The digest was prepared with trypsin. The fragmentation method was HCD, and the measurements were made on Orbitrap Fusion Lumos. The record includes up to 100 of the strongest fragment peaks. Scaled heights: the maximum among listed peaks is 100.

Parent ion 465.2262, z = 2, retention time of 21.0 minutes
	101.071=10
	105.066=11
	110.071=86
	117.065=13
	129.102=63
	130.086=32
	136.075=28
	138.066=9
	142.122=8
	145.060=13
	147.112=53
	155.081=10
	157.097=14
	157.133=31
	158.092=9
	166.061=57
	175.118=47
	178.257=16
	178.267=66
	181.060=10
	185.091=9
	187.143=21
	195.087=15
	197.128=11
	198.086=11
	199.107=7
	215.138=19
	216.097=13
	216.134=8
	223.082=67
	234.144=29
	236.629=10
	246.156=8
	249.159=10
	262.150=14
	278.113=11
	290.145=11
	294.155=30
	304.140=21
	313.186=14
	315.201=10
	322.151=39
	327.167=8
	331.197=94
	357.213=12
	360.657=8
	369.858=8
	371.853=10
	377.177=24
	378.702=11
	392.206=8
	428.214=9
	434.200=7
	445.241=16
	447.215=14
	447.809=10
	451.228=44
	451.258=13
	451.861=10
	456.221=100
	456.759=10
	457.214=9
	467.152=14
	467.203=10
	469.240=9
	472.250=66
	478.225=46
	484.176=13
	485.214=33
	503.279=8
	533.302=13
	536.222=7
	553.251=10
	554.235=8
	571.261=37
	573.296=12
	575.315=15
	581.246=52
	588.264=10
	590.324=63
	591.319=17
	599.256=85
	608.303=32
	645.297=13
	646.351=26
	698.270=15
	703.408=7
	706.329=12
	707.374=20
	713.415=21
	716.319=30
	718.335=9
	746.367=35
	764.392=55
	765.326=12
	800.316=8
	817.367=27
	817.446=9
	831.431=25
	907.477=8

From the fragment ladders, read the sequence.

The precursor appears at m/z 465.2262 with charge 2+; its neutral mass is 928.438 Da.

y fragments, read from the C-terminus, starting with one water and one proton (19.018):
y1 147.112: +128.094 = K
y2 234.144: +87.032 = S
y3 331.197: +97.053 = P
y4 445.241: +114.044 = N
y5 608.303: +163.062 = Y
y6 707.374: +99.071 = V
y7 764.392: +57.018 = G
Delta (MH+ - last y): 165.05 = H with the terminal +27.99

Start at 1.007 (a proton) and follow the b series from the N-terminus:
b1 166.061: +165.054 = H with the terminal +27.99
b2 223.082: +57.021 = G
b3 322.151: +99.069 = V
b4 485.214: +163.063 = Y
b5 599.256: +114.042 = N
Gap from the last b ion to MH+ - H2O: 312.18 = a gap that this step does not resolve

It matches (+27.99)-HGVYNPSK, which is 928.440 Da by calculation.

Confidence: 0.90
Ion assignments: 110.071 is imm. H | 129.102 is y1-H2O | 130.086 is y1-NH3 | 136.075 is imm. Y | 138.066 is a1 | 147.112 is y1 | 157.097 is internal GV | 166.061 is b1 | 185.091 is internal PS | 195.087 is a2 | 216.134 is y2-H2O | 223.082 is b2 | 234.144 is y2 | 278.113 is internal YN | 294.155 is a3 | 304.140 is b3-H2O | 313.186 is y3-H2O | 322.151 is b3 | 331.197 is y3 | 428.214 is y4-NH3 | 434.200 is internal GVYN | 445.241 is y4 | 456.221 is prec-H2O++ | 467.203 is b4-H2O | 485.214 is b4 | 571.261 is a5 | 581.246 is b5-H2O | 599.256 is b5 | 608.303 is y5 | 707.374 is y6 | 764.392 is y7 | 765.326 is b7-H2O